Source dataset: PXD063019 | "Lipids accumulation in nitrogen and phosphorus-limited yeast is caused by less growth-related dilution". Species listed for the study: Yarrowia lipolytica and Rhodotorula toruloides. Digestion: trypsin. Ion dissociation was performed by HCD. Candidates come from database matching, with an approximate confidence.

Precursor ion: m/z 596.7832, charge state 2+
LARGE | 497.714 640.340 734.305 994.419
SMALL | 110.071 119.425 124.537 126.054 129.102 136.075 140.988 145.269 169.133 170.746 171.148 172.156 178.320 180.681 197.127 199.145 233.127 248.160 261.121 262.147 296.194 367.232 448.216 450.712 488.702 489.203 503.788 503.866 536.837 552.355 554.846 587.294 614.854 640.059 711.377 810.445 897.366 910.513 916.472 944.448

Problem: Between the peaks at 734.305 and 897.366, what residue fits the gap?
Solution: Subtraction gives 163.061, which matches the residue mass of tyrosine (Y) (163.063).

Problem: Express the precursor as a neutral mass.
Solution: Take the m/z, subtract 1.00728, multiply what remains by 2, and you get 1191.552 Da.

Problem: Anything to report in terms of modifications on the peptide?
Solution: No, none.

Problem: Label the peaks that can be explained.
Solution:
262.147: y2
448.216: y4
734.305: y7
897.366: y8
994.419: y9
497.714: y9++
199.145: b2
296.194: b3
488.702: y9-H2O++
489.203: y9-NH3++
171.148: a2
169.133: int. VP-CO
197.127: int. VP
233.127: int. PY-CO
261.121: int. PY
136.075: imm Y

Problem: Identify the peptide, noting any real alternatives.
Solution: VVPYNGDGESR [near certain, 99%]

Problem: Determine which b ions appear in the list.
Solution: b2 and b3.

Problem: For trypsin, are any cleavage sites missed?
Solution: No site was missed.

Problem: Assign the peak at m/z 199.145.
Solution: mz=199.145; ion=b2; description=the first 2 residues (VV), charge 1+

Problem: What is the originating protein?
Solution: Chromatin remodeling complex subunit (AAT19DRAFT_16000, A0A2T0A5F8, Rhodotorula toruloides), residues 996 to 1006 (shared; other genes: 3).